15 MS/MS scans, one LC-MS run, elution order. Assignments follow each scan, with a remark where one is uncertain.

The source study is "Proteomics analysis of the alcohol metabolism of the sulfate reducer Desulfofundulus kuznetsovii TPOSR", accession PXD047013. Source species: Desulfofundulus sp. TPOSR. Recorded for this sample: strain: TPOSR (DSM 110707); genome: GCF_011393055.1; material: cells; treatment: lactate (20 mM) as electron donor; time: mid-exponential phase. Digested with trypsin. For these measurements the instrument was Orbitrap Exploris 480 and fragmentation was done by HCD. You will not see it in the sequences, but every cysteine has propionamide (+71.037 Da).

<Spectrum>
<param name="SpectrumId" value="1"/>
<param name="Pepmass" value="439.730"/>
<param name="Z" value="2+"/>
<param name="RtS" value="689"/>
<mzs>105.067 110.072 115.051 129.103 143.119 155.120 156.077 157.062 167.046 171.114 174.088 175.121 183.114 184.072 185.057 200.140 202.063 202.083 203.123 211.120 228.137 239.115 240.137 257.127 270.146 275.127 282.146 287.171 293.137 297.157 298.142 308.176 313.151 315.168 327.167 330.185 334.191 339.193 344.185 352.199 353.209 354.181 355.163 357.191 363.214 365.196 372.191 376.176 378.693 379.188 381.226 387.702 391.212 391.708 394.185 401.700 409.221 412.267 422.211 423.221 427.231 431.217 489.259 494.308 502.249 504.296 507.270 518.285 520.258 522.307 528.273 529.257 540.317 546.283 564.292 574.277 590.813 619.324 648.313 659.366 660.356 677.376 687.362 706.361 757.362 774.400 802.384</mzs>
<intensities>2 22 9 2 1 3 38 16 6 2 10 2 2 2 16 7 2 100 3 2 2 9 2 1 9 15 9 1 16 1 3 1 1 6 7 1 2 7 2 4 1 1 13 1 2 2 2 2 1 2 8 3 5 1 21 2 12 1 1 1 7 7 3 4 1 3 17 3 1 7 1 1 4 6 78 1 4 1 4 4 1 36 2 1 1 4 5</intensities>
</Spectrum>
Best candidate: SNLGLTHH (0.99)
Bonds covered: 6 of 7
Protein match: sulfate adenylyltransferase (SAMN02745219_03055, A0A1M6L4S9)
Fragment ions: 110.072 [imm H] | 143.119 [int. LG-CO] | 156.077 [y1] | 171.114 [int. LG] | 174.088 [a2] | 184.072 [b2-H2O] | 185.057 [b2-NH3] | 200.140 [int. NL-CO] | 202.083 [b2] | 211.120 [int. TH-CO] | 228.137 [int. NL] | 239.115 [int. TH] | 275.127 [y2-H2O] | 287.171 [a3] | 293.137 [y2] | 297.157 [b3-H2O] | 298.142 [b3-NH3] | 315.168 [b3] | 330.185 [y6-H2O++] | 334.191 [int. LTH-H2O] | 339.193 [y6++] | 352.199 [int. LTH] | 354.181 [b4-H2O] | 355.163 [b4-NH3] | 372.191 [b4] | 376.176 [y3-H2O] | 387.702 [y7-NH3++] | 394.185 [y3] | 409.221 [int. GLTH] | 431.217 [prec-NH3++] | 489.259 [y4-H2O] | 507.270 [y4] | 546.283 [y5-H2O] | 564.292 [y5] | 659.366 [y6-H2O] | 677.376 [y6] | 706.361 [b7-NH3] | 774.400 [y7-NH3]

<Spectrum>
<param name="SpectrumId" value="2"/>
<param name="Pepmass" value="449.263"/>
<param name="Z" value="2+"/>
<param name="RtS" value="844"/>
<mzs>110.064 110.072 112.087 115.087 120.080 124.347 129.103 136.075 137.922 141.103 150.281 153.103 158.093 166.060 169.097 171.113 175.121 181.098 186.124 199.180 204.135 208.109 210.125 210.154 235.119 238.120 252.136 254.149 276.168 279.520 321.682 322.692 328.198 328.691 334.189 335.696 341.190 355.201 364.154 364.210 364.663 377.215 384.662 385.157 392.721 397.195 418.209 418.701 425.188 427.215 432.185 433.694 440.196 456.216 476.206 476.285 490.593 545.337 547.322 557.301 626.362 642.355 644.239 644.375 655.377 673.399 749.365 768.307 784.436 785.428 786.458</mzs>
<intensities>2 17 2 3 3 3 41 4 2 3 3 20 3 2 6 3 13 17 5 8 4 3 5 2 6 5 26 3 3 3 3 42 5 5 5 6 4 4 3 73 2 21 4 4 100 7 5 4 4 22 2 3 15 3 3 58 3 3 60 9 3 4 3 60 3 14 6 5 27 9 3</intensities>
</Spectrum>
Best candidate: IGT(-h2o)PAVTTR (0.90)
Bonds covered: 8 of 8
Fragment ions: 112.087 [imm R-NH3] | 141.103 [int. PA-CO] | 153.103 [b2-H2O] | 158.093 [y1-NH3] | 169.097 [int. PA] | 171.113 [b2] | 175.121 [y1] | 181.098 [int. T(-h2o)P] | 238.120 [int. GT(-h2o)P] | 252.136 [int. T(-h2o)PA] | 254.149 [b3] | 276.168 [y2] | 322.692 [y6++] | 355.201 [y7-H2O++] | 364.210 [y7++] | 377.215 [y3] | 392.721 [y8++] | 476.285 [y4] | 547.322 [y5] | 626.362 [y6-H2O] | 644.375 [y6] | 784.436 [y8]

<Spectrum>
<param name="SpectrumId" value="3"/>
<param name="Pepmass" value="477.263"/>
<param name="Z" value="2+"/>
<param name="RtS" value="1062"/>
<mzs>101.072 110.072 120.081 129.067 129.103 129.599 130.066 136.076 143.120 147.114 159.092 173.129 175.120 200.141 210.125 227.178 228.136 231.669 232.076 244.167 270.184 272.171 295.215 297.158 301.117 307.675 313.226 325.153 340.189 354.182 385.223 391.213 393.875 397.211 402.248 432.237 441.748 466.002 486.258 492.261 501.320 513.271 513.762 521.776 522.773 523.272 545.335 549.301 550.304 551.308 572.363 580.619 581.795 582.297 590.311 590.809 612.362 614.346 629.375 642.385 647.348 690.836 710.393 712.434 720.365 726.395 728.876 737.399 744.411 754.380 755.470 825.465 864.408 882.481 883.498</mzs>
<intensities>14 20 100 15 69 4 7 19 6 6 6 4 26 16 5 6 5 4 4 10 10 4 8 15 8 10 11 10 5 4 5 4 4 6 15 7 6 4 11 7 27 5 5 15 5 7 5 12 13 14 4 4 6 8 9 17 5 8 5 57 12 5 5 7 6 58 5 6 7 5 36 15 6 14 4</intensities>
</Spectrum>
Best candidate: AGVD(-h2o)GAVNIR (0.90)
Bonds covered: 8 of 9
Protein match: NADPH-dependent glutamate synthase beta chain (SAMN02745219_00786, A0A1M6CWT1)
Fragment ions: 101.072 [a2] | 129.067 [b2] | 175.120 [y1] | 200.141 [a3] | 210.125 [b3-H2O] | 228.136 [b3] | 297.158 [a4] | 325.153 [b4] | 385.223 [y3-NH3] | 402.248 [y3] | 441.748 [y9++] | 501.320 [y4] | 572.363 [y5] | 629.375 [y6] | 726.395 [y7] | 825.465 [y8] | 882.481 [y9]

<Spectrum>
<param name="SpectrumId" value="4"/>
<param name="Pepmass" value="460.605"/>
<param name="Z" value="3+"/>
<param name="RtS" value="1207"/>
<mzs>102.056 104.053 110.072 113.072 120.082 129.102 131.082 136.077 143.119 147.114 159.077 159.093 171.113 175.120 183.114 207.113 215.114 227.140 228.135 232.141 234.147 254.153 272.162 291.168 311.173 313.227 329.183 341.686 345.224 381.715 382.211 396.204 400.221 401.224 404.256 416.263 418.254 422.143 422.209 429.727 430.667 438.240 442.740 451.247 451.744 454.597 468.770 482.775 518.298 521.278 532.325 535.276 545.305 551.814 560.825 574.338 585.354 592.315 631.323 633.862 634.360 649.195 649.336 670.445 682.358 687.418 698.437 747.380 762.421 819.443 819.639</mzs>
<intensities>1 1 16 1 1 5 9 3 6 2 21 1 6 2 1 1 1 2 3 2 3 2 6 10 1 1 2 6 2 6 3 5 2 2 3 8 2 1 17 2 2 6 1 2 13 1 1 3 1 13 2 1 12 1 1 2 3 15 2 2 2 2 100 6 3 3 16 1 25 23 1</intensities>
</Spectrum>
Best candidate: LFRPAIHEAIGR (0.99)
Bonds covered: 8 of 11
Protein match: Glucose-1-phosphate thymidylyltransferase (SAMN02745219_01293, A0A1M6EVI1)
Fragment ions: 102.056 [imm E] | 110.072 [imm H] | 120.082 [imm F] | 175.120 [y1] | 215.114 [y2-NH3] | 232.141 [y2] | 341.686 [y6++] | 345.224 [y3] | 416.263 [y4] | 418.254 [b7++] | 454.597 [prec-H2O+++] | 482.775 [b8++] | 518.298 [b9++] | 545.305 [y5] | 551.814 [y10-NH3++] | 585.354 [b5] | 633.862 [y11++] | 634.360 [y11++ 13C] | 670.445 [a6] | 682.358 [y6] | 698.437 [b6]

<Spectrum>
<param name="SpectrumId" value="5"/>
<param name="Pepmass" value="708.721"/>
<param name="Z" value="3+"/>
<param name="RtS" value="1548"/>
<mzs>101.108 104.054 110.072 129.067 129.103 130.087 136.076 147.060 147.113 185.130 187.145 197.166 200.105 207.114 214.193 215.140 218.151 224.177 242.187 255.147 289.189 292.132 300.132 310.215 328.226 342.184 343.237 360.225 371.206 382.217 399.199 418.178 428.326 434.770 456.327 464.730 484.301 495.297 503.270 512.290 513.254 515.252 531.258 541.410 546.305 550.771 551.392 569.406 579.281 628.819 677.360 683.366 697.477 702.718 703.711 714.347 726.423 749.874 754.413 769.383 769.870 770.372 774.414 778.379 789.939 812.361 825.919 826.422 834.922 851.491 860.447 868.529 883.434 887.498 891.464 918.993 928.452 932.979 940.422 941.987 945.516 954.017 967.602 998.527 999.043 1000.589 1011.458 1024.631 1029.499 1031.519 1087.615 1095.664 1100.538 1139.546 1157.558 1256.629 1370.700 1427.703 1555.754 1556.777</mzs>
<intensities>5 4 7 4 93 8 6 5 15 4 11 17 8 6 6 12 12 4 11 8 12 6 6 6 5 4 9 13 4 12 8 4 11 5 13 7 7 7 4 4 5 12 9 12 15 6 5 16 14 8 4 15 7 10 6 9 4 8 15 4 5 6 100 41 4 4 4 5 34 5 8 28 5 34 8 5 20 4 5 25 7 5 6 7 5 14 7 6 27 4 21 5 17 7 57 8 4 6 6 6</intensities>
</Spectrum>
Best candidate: none found

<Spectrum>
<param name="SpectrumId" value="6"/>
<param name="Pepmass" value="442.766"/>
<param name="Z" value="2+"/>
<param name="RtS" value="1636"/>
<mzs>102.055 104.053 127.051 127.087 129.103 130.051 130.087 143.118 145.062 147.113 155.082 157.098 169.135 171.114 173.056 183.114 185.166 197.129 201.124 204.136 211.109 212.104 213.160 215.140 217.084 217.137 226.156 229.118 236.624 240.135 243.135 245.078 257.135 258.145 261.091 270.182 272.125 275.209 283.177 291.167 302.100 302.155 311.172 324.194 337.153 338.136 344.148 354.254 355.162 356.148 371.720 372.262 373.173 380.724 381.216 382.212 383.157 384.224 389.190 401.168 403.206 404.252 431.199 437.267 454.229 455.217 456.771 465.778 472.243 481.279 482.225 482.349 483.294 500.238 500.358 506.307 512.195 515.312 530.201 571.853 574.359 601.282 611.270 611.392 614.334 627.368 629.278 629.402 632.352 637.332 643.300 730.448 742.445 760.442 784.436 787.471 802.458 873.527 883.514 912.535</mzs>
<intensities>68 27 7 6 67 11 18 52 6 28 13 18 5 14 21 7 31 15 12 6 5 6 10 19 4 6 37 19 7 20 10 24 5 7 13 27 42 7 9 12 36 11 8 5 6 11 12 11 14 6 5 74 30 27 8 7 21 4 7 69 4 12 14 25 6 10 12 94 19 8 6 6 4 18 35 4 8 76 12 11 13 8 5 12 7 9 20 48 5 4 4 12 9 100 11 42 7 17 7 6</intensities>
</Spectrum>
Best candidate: PGGVAVLSGK (0.90)
Bonds covered: 9 of 9
Fragment ions: 127.087 [a2] | 129.103 [y1-H2O] | 130.087 [y1-NH3] | 147.113 [y1] | 155.082 [b2] | 204.136 [y2] | 212.104 [b3] | 283.177 [a4] | 291.167 [y3] | 311.172 [b4] | 382.212 [b5] | 404.252 [y4] | 481.279 [b6] | 574.359 [y6] | 730.448 [y8] | 787.471 [y9]

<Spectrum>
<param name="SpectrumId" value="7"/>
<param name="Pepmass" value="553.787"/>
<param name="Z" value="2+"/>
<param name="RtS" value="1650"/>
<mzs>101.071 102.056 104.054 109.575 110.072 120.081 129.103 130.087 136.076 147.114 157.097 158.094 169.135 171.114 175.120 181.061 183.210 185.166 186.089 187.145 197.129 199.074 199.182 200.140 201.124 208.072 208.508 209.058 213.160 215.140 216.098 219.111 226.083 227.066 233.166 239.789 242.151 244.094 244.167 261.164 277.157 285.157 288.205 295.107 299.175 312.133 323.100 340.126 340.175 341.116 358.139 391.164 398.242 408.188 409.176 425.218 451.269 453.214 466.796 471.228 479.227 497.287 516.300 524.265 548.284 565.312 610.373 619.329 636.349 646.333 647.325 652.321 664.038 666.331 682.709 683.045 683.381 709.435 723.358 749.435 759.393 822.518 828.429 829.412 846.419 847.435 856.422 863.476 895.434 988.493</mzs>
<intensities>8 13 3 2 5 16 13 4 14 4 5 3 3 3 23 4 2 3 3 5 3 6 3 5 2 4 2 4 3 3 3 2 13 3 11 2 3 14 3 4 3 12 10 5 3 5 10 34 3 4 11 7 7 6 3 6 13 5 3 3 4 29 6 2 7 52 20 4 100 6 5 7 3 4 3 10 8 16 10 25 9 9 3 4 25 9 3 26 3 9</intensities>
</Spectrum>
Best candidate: ENNLANYLR (0.99)
Bonds covered: 7 of 8
Fragment ions: 102.056 [a1] | 136.076 [imm Y] | 158.094 [y1-NH3] | 175.120 [y1] | 186.089 [int. AN] | 216.098 [a2] | 226.083 [b2-H2O] | 227.066 [b2-NH3] | 244.094 [b2] | 277.157 [int. YL] | 288.205 [y2] | 299.175 [int. NLA] | 340.126 [b3-H2O] | 341.116 [b3-NH3] | 358.139 [b3] | 451.269 [y3] | 453.214 [b4-H2O] | 471.228 [b4] | 548.284 [y4-NH3] | 565.312 [y4] | 619.329 [y5-NH3] | 636.349 [y5] | 749.435 [y6] | 863.476 [y7]

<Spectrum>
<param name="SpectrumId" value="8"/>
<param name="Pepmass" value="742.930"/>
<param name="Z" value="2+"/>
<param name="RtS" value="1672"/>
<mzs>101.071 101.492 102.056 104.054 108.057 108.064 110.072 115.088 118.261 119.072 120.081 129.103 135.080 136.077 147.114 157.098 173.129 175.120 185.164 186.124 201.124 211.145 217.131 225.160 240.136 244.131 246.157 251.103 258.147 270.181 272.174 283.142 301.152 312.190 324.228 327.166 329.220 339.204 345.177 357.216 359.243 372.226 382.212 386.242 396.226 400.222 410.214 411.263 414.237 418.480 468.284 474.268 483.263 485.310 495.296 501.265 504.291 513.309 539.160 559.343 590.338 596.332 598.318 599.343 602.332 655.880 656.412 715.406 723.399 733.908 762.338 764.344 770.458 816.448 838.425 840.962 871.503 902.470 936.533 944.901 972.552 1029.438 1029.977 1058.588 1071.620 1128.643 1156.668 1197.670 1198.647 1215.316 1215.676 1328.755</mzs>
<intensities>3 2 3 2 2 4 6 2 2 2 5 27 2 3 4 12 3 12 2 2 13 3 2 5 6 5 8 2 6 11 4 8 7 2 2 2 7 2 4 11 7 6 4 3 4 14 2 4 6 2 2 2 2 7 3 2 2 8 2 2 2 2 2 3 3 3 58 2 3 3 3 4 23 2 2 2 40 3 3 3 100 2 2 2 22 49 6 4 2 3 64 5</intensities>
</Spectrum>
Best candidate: GVISGVTTNPSLIAR (0.99)
Bonds covered: 11 of 14
Fragment ions: 129.103 [a2] | 157.098 [b2] | 173.129 [int. IS-CO] | 175.120 [y1] | 201.124 [int. IS] | 240.136 [int. ISG-H2O] | 244.131 [int. SGV] | 246.157 [y2] | 258.147 [int. ISG] | 270.181 [b3] | 329.220 [a4] | 339.204 [b4-H2O] | 345.177 [int. SGVT] | 357.216 [b4] | 359.243 [y3] | 386.242 [a5] | 396.226 [b5-H2O] | 411.263 [int. PSLI] | 414.237 [b5] | 485.310 [a6] | 495.296 [b6-H2O] | 513.309 [b6] | 655.880 [y13-H2O++] | 656.412 [y6] | 715.406 [b8] | 770.458 [y7] | 871.503 [y8] | 972.552 [y9] | 1071.620 [y10] | 1128.643 [y11] | 1197.670 [y12-H2O] | 1198.647 [y12-NH3] | 1215.676 [y12] | 1328.755 [y13]

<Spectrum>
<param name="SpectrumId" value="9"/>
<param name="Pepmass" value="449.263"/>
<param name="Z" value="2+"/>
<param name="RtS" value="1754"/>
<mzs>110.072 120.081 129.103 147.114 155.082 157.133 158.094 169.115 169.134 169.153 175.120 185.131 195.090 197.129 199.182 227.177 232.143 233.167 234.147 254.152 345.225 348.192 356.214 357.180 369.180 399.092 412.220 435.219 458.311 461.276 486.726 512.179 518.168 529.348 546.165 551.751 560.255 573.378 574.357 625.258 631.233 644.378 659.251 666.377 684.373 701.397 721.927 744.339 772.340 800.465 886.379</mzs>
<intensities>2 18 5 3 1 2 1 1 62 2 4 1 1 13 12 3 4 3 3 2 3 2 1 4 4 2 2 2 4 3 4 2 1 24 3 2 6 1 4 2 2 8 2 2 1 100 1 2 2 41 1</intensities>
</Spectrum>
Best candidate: PVGDALIGR (0.99)
Bonds covered: 8 of 8
Fragment ions: 157.133 [int. AL-CO] | 158.094 [y1-NH3] | 169.134 [a2] | 175.120 [y1] | 185.131 [int. AL] | 197.129 [b2] | 199.182 [int. LI-CO] | 227.177 [int. LI] | 232.143 [y2] | 254.152 [b3] | 345.225 [y3] | 357.180 [int. GDAL] | 369.180 [b4] | 458.311 [y4] | 529.348 [y5] | 644.378 [y6] | 666.377 [b7] | 684.373 [y7-NH3] | 701.397 [y7] | 800.465 [y8]

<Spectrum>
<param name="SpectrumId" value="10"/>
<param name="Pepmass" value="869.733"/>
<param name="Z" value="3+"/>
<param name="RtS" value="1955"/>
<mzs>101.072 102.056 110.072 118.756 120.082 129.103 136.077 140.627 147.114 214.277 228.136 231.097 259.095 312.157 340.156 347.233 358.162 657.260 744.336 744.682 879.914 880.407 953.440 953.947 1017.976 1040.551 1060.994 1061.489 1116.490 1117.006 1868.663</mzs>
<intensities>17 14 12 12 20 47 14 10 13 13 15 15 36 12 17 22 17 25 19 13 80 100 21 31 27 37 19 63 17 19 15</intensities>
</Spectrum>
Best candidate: EEVQSGAFPGPEHGFDMSEEVLSK via the M+1 peak (0.90)
Bonds covered: 7 of 23
Protein match: 3-methyl-2-oxobutanoate hydroxymethyltransferase (panB, A0A1M6DZG1)
Fragment ions: 101.072 [imm Q] | 102.056 [a1] | 110.072 [imm H] | 120.082 [imm F] | 129.103 [y1-H2O] | 147.114 [y1] | 231.097 [a2] | 259.095 [b2] | 340.156 [b3-H2O] | 347.233 [y3] | 358.162 [b3] | 879.914 [y16++] | 953.440 [y17++] | 953.947 [y17++ 13C] | 1060.994 [y20++] | 1061.489 [y20++ 13C] | 1116.490 [y21-NH3++]

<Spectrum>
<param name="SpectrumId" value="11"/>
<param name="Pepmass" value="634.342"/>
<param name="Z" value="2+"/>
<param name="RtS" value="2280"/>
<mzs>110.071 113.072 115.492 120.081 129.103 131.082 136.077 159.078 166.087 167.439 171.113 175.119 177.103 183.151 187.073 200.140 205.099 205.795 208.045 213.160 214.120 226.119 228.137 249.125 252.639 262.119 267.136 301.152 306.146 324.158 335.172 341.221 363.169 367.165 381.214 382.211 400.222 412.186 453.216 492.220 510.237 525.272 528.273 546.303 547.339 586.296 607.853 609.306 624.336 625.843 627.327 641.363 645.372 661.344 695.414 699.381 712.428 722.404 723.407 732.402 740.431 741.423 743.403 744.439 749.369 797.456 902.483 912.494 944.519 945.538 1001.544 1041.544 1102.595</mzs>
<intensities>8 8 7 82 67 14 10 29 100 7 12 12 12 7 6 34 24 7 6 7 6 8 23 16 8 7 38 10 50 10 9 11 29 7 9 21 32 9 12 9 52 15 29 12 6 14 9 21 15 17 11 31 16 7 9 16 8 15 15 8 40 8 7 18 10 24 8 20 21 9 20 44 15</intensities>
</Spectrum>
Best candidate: GDKVQLVGFGTF (0.99)
Bonds covered: 9 of 11
Fragment ions: 120.081 [imm F] | 131.082 [int. GT-CO] | 159.078 [int. GT] | 166.087 [y1] | 177.103 [int. GF-CO] | 200.140 [int. VQ-CO] | 205.099 [int. GF] | 213.160 [int. LV] | 228.137 [int. VQ] | 249.125 [y2-H2O] | 262.119 [int. GFG] | 267.136 [y2] | 301.152 [b3] | 306.146 [y3-H2O] | 324.158 [y3] | 341.221 [int. VQL] | 363.169 [int. GFGT] | 382.211 [b4-H2O] | 400.222 [b4] | 453.216 [y4-H2O] | 510.237 [y5-H2O] | 528.273 [b5] | 609.306 [y6-H2O] | 624.336 [b6-NH3] | 641.363 [b6] | 723.407 [b7-NH3] | 740.431 [b7] | 797.456 [b8] | 944.519 [b9] | 1001.544 [b10] | 1102.595 [b11]

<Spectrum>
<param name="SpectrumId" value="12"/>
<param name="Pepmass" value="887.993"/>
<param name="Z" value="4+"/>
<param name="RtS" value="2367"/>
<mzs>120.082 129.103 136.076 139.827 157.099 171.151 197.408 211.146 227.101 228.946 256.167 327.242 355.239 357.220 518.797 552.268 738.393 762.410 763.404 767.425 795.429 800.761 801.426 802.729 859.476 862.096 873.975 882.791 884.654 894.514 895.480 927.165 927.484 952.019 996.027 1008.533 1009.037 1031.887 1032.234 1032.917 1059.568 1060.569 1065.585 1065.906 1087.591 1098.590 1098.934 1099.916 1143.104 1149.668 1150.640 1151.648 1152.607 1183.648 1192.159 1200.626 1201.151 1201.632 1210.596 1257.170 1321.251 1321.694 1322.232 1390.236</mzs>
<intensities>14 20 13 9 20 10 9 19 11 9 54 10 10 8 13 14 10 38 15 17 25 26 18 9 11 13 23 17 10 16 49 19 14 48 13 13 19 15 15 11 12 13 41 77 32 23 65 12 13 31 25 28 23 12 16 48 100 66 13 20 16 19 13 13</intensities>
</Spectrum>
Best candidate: unidentified

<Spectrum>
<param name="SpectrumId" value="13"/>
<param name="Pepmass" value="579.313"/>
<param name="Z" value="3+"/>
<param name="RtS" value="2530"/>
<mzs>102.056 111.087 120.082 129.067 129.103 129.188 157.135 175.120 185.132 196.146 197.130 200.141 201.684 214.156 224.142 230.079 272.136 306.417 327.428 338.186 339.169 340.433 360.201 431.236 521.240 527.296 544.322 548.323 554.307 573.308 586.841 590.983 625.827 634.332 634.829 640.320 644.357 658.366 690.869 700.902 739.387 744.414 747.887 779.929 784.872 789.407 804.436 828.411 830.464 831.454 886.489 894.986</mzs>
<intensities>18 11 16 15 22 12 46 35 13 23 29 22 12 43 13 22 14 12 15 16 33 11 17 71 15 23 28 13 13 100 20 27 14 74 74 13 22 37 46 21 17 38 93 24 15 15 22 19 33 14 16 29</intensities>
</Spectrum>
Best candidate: QLNILITEMNLAANR with a sodium ion in place of a proton (+21.982 Da) (unlocalised) (0.90)
Protein match: CO-methylating acetyl-CoA synthase corrinoid iron-sulfur protein small subunit /acetyl-CoA decarbonylase/synthase delta subunit (SAMN02745219_00977, A0A1M6DMW6)
Fragment ions: 175.120 [y1] | 214.156 [a2] | 224.142 [b2-H2O] | 272.136 [y2-NH3] | 338.186 [b3-H2O] | 339.169 [b3-NH3] | 360.201 [y3] | 431.236 [y4] | 521.240 [y9++] | 527.296 [y5-NH3] | 544.322 [y5] | 573.308 [prec-H2O+++] | 634.332 [y11++] | 634.829 [y11++ 13C] | 658.366 [y6] | 690.869 [y12++] | 739.387 [y13-NH3++] | 747.887 [y13++] | 789.407 [y7] | 804.436 [y14++]

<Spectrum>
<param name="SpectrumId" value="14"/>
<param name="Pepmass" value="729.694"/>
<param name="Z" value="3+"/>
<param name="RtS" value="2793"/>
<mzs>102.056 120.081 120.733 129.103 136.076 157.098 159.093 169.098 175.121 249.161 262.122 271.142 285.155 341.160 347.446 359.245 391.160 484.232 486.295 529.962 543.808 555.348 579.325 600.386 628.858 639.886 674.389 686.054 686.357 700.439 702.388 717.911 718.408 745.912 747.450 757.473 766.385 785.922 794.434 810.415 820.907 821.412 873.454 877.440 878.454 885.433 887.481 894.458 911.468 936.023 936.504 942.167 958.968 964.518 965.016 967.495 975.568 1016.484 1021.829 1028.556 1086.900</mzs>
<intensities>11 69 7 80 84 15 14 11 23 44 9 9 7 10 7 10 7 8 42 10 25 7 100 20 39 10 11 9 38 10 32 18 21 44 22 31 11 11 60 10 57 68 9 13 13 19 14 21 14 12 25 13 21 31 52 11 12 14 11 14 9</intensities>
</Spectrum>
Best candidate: GVNFEPGDPNYDLFQLAIR + a sodium ion in place of a proton (+21.982 Da) (site open) (0.90)
Protein match: Ribonucleoside-triphosphate reductase class III catalytic subunit (SAMN02745219_00654, A0A1M6CET6)
Fragment ions: 102.056 [imm E] | 120.081 [imm F] | 129.103 [a2] | 136.076 [imm Y] | 157.098 [b2] | 175.121 [y1] | 271.142 [b3] | 359.245 [y3] | 600.386 [y5] | 686.357 [y11++] | 747.450 [y6] | 820.907 [y14++] | 821.412 [y14++ 13C] | 885.433 [y15++] | 958.968 [y16++]

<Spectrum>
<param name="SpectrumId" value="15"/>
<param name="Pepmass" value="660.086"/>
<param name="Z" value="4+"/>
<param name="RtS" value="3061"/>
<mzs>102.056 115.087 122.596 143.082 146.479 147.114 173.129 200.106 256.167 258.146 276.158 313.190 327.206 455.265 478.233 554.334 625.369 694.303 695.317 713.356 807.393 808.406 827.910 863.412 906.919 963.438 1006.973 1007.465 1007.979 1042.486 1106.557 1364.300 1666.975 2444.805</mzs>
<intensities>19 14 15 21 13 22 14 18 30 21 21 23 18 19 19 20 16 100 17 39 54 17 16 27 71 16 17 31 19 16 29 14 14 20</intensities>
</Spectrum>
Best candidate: AAIAQVASISANDPSIGELISEAMEK with a sodium ion in place of a proton (+21.982 Da); the site is not settled (0.90)
Protein match: Chaperonin GroEL (groEL, A0A1M6E6S5)
Fragment ions: 102.056 [imm E] | 115.087 [a2] | 143.082 [b2] | 147.114 [y1] | 200.106 [int. AQ] | 256.167 [b3] | 258.146 [y2-H2O] | 276.158 [y2] | 313.190 [int. IAQ] | 327.206 [b4] | 455.265 [b5] | 478.233 [y4] | 554.334 [b6] | 625.369 [b7] | 694.303 [y6] | 713.356 [y13++] | 807.393 [y7] | 863.412 [y16++] | 906.919 [y17++] | 1006.973 [y19++] | 1042.486 [y20++]